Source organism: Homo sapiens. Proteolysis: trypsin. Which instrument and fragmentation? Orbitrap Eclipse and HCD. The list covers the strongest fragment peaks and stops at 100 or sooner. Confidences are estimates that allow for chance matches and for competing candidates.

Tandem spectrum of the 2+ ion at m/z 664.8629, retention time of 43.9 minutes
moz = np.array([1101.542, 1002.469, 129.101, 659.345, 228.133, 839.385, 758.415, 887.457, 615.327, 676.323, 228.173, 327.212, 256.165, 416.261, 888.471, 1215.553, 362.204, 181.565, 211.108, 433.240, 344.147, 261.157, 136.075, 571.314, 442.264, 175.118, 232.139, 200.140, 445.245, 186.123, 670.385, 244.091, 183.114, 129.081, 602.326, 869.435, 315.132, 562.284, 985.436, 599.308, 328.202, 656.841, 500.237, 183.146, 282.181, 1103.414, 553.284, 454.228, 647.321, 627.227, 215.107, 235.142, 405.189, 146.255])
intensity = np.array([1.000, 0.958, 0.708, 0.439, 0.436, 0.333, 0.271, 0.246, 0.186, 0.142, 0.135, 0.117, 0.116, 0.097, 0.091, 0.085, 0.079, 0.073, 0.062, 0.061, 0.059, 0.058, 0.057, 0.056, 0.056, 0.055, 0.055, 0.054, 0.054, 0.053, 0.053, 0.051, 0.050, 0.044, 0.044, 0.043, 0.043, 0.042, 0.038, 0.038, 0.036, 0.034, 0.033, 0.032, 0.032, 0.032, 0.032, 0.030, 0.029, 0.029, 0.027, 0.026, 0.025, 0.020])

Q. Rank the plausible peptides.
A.
* VKVDEVGGEALGR, 0.99

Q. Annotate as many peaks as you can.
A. {"y(1)": 175.118, "b(2)": 228.173, "y(2)": 232.139, "int GGE": 244.091, "y(3)-H2O": 327.212, "y(3)-NH3": 328.202, "int VDE": 344.147, "y(4)": 416.261, "b(4)": 442.264, "b(5)": 571.314, "y(6)": 602.326, "y(12)++": 615.327, "y(7)": 659.345, "b(6)": 670.385, "y(8)": 758.415, "y(9)-H2O": 869.435, "y(9)": 887.457, "y(10)": 1002.469, "y(11)": 1101.542}
Looks chimeric with: INVYYNEATGGK, charge 2, m/z 664.83; its peaks: b(2) 228.133, y(3) 261.157, y(4) 362.204, y(5) 433.240, y(6) 562.284, y(7) 676.323, y(8) 839.385